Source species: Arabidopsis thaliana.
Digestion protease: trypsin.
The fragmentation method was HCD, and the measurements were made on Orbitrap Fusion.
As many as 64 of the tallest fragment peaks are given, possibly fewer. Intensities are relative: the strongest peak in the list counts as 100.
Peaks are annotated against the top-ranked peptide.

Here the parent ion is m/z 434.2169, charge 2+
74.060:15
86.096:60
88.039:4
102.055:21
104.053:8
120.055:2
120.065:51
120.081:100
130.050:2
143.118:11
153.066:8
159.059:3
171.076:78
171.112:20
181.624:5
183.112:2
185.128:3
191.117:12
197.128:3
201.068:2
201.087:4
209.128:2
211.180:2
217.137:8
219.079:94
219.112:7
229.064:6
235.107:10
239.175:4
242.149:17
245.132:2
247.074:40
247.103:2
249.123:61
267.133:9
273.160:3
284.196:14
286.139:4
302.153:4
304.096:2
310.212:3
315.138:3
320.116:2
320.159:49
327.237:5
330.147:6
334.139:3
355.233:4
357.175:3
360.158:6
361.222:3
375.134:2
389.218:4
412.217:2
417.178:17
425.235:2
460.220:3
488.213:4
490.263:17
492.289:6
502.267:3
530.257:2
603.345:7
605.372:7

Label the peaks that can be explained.
y1+ +T = 120.065, y2+ +F = 267.133, b2+ +DM = 247.074, b3+ +I = 360.158, b4+ +G = 417.178, b5+ +I = 530.257, y1-H2O+ = 102.055, y2-H2O+ = 249.123, y3-H2O+ = 320.159, y5-H2O+ = 490.263, y6-H2O+ = 603.345, b2-H2O+ = 229.064, a1+ = 88.039, a2+ = 219.079, a5+ = 502.267, internal IG-CO = 143.118, internal IG = 171.112, internal IA = 185.128, internal AF-CO = 191.117, internal MI-CO = 217.137, internal AF = 219.112, internal GIA = 242.149, internal MI = 245.132, internal IGI = 284.196, internal MIG = 302.153, internal IGIA = 355.233, internal GIAF = 389.218, imm(T) = 74.060, imm(L/I) = 86.096, imm(M) = 104.053, imm(F) = 120.081

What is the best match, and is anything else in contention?
DMIGIAFT
Conf.: almost certain

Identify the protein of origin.
Putative DEAD-box ATP-dependent RNA helicase 43 (RH43, Q9SZB4), residues 136 to 143; the same sequence is also encoded elsewhere (other genes: 4).

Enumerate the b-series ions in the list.
b2, b3, b4 and b5.

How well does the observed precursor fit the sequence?
We calculate m/z 434.2177, so the error is -1.8 ppm.

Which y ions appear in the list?
y1 and y2.